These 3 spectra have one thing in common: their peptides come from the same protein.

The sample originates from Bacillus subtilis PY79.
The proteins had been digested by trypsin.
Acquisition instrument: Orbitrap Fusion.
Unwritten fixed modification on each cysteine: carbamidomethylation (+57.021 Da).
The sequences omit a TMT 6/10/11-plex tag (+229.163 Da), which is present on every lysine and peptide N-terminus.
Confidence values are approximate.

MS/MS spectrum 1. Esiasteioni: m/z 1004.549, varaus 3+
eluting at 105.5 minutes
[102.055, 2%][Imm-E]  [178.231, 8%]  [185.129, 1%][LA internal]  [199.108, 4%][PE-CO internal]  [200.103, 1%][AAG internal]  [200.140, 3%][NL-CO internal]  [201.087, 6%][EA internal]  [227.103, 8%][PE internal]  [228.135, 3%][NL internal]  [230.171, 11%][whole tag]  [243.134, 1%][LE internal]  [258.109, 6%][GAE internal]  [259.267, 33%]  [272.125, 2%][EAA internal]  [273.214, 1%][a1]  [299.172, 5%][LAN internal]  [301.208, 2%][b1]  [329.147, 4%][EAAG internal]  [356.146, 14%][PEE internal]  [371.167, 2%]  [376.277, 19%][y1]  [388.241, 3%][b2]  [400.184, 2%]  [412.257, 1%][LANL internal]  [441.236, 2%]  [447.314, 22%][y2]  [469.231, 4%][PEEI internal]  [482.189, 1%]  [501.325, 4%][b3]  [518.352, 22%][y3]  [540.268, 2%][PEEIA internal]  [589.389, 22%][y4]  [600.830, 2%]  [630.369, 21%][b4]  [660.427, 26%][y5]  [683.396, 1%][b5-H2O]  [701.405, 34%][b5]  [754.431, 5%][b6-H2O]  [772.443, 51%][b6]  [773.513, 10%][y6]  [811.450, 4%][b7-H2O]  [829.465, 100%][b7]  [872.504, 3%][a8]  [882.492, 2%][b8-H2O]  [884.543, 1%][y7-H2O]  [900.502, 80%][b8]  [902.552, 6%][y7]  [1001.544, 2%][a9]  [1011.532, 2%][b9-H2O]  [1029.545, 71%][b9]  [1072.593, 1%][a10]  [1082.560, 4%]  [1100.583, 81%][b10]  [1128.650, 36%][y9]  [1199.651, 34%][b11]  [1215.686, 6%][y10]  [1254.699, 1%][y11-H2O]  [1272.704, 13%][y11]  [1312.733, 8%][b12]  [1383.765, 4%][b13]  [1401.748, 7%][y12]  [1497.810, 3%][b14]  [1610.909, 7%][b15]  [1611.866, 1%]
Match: ASLEAAGAEAVLANLEGSPEEIAAAAK
Assignment confidence: 0.99

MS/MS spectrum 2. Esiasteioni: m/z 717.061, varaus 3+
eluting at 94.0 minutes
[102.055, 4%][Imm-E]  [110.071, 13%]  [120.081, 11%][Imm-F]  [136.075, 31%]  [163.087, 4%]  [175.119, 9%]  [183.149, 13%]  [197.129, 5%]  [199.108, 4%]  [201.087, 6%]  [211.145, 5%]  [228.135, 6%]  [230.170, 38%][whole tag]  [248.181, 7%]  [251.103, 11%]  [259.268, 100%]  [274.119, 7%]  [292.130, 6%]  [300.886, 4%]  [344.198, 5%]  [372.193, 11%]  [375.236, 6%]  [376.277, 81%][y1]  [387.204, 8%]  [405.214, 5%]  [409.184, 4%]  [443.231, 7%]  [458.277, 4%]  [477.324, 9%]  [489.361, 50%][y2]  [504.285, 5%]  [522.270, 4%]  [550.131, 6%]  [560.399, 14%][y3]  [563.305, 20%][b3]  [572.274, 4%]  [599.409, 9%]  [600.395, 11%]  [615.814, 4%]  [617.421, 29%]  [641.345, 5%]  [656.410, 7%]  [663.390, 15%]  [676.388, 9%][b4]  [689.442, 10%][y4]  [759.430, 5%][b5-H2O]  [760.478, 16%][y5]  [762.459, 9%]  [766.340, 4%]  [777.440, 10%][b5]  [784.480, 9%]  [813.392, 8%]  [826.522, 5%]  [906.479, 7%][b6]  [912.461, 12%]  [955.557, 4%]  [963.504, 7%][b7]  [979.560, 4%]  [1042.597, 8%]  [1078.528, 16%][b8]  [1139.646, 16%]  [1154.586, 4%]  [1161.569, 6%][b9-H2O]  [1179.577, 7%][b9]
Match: AFDLTEGDTPIAEALK
Assignment confidence: 0.99

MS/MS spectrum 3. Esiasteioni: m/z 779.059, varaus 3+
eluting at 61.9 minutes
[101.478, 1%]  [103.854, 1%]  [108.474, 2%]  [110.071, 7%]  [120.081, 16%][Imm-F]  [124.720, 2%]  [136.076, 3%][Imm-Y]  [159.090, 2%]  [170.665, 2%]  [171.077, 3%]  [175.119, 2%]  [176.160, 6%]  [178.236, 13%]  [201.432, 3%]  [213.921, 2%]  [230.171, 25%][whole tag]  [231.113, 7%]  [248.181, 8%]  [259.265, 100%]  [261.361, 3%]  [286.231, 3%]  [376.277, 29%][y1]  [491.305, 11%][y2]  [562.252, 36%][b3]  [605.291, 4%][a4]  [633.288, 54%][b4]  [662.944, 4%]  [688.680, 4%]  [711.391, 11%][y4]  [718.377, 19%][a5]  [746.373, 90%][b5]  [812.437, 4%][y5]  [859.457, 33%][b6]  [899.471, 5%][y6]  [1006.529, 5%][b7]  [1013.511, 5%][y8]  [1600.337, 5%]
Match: GCDAIIFTAGSGGSTGYDK
Assignment confidence: 0.99

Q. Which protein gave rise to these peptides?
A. Uncharacterized sugar epimerase YhfK (yhfK, O07609).

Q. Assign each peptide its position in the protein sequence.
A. ASLEAAGAEAVLANLEGSPEEIAAAAK (39-65), GCDAIIFTAGSGGSTGYDK (66-84), AFDLTEGDTPIAEALK (197-212).

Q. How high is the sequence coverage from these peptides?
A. 29% coverage, from 62 of 214 residues.